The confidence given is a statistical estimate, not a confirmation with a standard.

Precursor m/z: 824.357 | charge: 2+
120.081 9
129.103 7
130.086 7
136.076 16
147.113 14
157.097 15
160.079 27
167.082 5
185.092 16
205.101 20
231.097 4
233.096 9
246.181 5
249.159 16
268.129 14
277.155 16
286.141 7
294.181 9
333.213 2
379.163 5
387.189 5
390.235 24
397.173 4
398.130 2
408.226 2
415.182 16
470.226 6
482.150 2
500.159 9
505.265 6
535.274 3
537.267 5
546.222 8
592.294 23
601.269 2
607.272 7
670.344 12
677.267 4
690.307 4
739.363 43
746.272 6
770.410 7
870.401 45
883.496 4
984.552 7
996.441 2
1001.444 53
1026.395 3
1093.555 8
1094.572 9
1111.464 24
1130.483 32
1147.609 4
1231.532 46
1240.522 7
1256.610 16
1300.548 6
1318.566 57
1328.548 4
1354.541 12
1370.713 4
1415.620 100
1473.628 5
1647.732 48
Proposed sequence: MTPSTEMMFSDGSVK - 99%
PTMs: none; Elemental formula: C68H110N16O25S3; Cleavages seen: 13 of 14; Organism: Trichoplusia ni; Precursor neutral mass: 1646.699 Da
Matched peaks:
120.081	imm(F)
129.103	y1-H2O
130.086	y1-NH3
147.113	y1
157.097	int PS-CO
167.082	int PS-H2O
185.092	int PS
205.101	a2
231.097	int TE
233.096	b2
246.181	y2
268.129	int TPS-H2O
286.141	int TPS
333.213	y3
387.189	int TPST
390.235	y4
415.182	int PSTE
505.265	y5
546.222	int PSTEM
592.294	y6
677.267	int PSTEMM
739.363	y7
870.401	y8
1001.444	y9
1130.483	y10
1231.532	y11
1300.548	y12-H2O
1318.566	y12
1415.620	y13

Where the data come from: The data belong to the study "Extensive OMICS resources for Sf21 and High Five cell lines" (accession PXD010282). The study covers Spodoptera frugiperda and Trichoplusia ni. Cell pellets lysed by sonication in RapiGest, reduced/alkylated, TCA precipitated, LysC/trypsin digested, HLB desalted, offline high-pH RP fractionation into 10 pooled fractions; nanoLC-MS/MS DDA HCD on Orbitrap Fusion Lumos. Sample details: strain: High Five; material: cells; extract: tryptic peptides, high pH reversed-phase prefractionated; method: MaxQuant Andromeda peak list, HCD FTMS. Digestion: trypsin. Peaks come from MaxQuant's processed lists, in which most multiply charged fragments are given as 1+.